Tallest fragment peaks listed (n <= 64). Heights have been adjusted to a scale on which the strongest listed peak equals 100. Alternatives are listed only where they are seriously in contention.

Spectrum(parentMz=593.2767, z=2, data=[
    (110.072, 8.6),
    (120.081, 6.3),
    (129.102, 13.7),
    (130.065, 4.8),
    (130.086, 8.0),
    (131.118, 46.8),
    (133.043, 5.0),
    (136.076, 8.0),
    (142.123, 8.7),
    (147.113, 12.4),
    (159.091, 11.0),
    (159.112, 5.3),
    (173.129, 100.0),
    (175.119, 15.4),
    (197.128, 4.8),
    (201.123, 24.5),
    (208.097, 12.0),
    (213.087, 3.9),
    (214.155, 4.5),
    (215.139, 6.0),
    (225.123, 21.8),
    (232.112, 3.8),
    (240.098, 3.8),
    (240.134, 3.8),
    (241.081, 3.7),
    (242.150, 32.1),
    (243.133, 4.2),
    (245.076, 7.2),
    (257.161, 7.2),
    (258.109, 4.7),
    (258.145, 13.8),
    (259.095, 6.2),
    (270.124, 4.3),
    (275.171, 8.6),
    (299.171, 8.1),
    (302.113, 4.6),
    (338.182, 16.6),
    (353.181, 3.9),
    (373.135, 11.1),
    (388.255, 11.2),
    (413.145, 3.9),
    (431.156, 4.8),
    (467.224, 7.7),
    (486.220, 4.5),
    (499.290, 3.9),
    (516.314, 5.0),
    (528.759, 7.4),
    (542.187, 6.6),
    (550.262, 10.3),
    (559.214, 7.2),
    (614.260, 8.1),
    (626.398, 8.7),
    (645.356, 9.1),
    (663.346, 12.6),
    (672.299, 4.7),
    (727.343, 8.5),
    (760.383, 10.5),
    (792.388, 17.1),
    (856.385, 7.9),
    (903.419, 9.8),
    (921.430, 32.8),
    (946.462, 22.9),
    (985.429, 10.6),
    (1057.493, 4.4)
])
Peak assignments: 175.119 [y1 +R], 338.182 [y2 +Y], 467.224 [y3 +E], 614.260 [y4 +M[+15.9949]], 727.343 [y5 +L], 856.385 [y6 +E], 985.429 [y7 +E], 201.123 [b2 +SL], 550.262 [y4-CH4SO], 663.346 [y5-CH4SO], 792.388 [y6-CH4SO], 921.430 [y7-CH4SO], 173.129 [a2], 136.076 [imm(Y)]
Peptide call: SLEELM[+15.9949]EYR
Estimated probability: 99%
Theoretical neutral mass: 1184.5383 Da; Precursor error: +0.4 ppm; Bonds covered: 7 of 8; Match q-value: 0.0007; Observed mass: 1184.539 Da; Order taken from the database: S1-L2

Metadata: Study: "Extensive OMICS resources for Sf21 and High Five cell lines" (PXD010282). The study covers Spodoptera frugiperda and Trichoplusia ni. Recorded for this sample: strain: Sf21; material: cells; extract: tryptic peptides, high pH reversed-phase prefractionated; method: MaxQuant Andromeda peak list, HCD FTMS. The peptides come from proteins digested with trypsin. Fragments with a clear isotope pattern were recalculated as singly charged ions.